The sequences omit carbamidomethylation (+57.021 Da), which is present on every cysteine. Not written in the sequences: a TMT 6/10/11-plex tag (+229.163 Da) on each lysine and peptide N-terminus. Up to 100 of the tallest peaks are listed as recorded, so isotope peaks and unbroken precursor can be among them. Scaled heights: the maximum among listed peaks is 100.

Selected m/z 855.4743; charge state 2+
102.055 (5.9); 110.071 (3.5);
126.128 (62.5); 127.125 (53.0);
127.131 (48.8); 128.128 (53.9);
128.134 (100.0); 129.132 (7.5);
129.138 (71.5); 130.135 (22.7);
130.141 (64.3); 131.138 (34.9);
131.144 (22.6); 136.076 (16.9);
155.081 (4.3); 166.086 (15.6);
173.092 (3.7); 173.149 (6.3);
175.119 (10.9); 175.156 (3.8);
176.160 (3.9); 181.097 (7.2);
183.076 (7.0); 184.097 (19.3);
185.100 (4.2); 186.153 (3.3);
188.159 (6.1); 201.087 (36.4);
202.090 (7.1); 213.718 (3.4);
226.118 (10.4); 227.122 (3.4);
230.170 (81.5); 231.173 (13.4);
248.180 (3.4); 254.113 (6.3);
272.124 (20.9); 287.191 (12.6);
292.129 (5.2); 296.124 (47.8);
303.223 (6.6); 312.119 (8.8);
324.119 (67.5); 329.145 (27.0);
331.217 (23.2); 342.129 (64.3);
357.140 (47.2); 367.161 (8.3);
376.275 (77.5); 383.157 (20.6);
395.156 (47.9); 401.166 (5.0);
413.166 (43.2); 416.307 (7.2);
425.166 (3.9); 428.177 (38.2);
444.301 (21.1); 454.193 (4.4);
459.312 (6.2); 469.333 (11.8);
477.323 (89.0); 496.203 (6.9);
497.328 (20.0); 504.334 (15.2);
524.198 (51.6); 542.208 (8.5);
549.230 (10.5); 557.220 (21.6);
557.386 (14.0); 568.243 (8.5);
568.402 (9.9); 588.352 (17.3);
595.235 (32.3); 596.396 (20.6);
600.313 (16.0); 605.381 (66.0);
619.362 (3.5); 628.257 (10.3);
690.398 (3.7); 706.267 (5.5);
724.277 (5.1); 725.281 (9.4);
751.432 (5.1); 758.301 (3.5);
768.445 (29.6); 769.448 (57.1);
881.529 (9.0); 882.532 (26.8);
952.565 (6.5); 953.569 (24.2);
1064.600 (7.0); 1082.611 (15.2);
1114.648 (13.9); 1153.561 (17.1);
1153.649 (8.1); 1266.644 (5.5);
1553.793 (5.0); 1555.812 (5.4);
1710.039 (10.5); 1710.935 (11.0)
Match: TILPAAAQDVYYR
Conf.: highly likely, 90%
Share of listed intensity explained: 36% | Cleavages seen: 5 of 12 | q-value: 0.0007 | Protein: Dolichyl-diphosphooligosaccharide--protein glycosyltransferase subunit 1 (RPN1, P04843)
Peak identities:
- 128.134: reporter
- 230.170: tag ion
- 129.138: reporter
- 130.141: reporter
- 126.128: reporter
- 128.128: reporter
- 127.125: reporter
- 127.131: reporter
- 131.138: reporter
- 331.217: b1
- 130.135: reporter
- 131.144: reporter
- 444.301: b2
- 1153.561: y10
- 136.076: immonium Y
- 600.313: y4
- 557.386: b3
- 231.173: tag ion isotope
- 175.119: y1
- 129.132: reporter
- 416.307: a2
- 303.223: a1
- 1266.644: y11

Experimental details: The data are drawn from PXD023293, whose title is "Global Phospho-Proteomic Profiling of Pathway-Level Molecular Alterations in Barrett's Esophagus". The sample under study is from Homo sapiens. Recorded for this sample: material: esophageal biopsy; multiplexed: Barrett's esophagus, paired adjacent normal and non-Barrett's control biopsies. Proteins were proteolysed with trypsin. The mass spectrometer used for acquisition was Q Exactive HF-X. Fragment m/z values are singly charged equivalents where a charge could be assigned, and as recorded otherwise.